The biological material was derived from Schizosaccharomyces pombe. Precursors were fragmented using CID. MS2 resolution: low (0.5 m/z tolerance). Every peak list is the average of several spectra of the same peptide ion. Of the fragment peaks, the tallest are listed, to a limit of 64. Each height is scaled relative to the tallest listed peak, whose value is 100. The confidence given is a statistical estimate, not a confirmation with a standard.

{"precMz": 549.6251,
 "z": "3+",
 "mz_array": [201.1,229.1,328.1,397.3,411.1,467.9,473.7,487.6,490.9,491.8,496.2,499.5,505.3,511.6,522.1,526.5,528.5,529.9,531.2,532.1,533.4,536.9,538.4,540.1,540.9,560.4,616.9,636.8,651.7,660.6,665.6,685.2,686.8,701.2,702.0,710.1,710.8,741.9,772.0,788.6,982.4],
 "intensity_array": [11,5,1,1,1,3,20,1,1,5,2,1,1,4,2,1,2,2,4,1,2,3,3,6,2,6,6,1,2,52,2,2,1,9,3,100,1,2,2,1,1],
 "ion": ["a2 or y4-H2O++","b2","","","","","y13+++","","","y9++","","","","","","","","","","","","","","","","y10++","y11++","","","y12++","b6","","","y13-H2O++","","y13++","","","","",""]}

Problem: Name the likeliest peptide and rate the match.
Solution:
1) DIVSLHGHNQQASLK | 0.99

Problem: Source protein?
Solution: Post-transcriptional regulator mkt1 (mkt1, Q9UTN2), residues 461 to 475.

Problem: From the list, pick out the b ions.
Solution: b2 and b6.

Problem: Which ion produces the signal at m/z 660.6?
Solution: The annotation at m/z 660.6 is y12++, which stands for the last 12 residues (SLHGHNQQASLK), charge 2+.

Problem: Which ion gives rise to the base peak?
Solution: mz=710.1; ion=y13++; description=the last 13 residues (VSLHGHNQQASLK), charge 2+